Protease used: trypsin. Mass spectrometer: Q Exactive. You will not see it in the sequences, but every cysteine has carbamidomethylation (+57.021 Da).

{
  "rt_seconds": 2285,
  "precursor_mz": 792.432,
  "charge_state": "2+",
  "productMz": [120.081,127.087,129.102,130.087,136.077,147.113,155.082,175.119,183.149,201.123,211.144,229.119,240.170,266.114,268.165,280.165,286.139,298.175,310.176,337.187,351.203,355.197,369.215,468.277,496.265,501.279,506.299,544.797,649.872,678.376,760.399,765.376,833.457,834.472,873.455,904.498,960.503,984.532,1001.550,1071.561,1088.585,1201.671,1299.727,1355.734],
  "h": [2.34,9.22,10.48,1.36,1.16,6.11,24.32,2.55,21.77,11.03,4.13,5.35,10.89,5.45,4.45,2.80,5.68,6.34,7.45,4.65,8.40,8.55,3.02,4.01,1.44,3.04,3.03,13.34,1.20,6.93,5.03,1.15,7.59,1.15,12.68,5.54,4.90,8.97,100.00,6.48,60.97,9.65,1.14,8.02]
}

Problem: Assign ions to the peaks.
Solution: 147.113 (y1 +K), 310.176 (y2 +Y), 506.299 (y4 +PV), 833.457 (y7 +GNR), 904.498 (y8 +A), 1001.550 (y9 +P), 501.279 (y9 2+), 1088.585 (y10 +S), 544.797 (y10 2+), 1201.671 (y11 +I), 649.872 (y12 2+ +P), 1355.734 (y13 +G), 678.376 (y13 2+), 229.119 (b2 +VE), 286.139 (b3 +G), 129.102 (y1-H2O), 130.087 (y1-NH3), 984.532 (y9-NH3), 1071.561 (y10-NH3), 201.123 (a2), 127.087 (GP-CO internal), 155.082 (GP internal), 183.149 (PI-CO internal), 211.144 (PI internal), 268.165 (GPI internal), 280.165 (PIS-H2O internal), 298.175 (PIS internal), 355.197 (GPIS internal), 369.215 (ISPA internal), 496.265 (PAGNR internal), 136.077 (immonium Y)

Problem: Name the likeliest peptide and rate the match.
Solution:
- VEGPISPAGNRPVYK, probability 99%

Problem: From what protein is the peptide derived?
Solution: 7-dehydrocholesterol reductase (DWF5, Q9LDU6), residues 89 to 103.

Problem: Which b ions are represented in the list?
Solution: b2 and b3.